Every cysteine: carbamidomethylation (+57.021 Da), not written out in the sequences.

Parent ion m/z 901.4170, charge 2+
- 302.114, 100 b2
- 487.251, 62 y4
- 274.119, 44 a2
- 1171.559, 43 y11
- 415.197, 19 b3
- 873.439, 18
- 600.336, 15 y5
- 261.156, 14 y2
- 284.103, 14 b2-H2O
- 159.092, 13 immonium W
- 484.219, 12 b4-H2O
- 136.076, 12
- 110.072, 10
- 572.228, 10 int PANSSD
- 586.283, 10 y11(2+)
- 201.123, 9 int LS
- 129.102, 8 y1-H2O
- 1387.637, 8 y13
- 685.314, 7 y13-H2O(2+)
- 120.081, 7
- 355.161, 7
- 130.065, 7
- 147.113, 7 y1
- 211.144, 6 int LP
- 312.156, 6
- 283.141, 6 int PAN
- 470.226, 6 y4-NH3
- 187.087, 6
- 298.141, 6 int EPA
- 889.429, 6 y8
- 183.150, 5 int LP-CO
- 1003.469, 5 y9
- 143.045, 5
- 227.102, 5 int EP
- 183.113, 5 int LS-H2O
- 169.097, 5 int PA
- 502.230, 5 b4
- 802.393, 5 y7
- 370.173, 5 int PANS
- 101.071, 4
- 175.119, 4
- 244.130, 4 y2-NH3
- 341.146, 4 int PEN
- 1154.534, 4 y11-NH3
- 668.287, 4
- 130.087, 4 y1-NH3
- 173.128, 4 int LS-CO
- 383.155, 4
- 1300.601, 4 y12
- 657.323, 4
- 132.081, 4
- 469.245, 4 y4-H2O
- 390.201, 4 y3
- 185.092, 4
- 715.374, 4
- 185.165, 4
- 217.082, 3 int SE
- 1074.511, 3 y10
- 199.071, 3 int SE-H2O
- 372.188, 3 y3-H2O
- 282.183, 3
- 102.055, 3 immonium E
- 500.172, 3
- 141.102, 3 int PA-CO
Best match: DWLSEPANSSDLPENK (near certain)
Modified residues: none
Error: +1.6 ppm
Explained intensity: 81%
Backbone bonds with an ion: 13 of 15
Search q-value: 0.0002
Measured neutral mass: 1800.819 Da
Order not shown by the fragments: D1-W2, S10-D11

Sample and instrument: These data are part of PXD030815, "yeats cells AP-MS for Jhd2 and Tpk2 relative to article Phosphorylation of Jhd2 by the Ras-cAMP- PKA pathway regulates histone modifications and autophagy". The sample was taken from Saccharomyces cerevisiae. Recorded for this sample: material: affinity-purified protein complexes from cell lysate; medium: YPD rich medium; time: grown to OD600 1.0; extract: anti-FLAG or IgG bead affinity purification, on-bead trypsin digest. Cleavage enzyme: trypsin. Acquired on Q Exactive HF with HCD.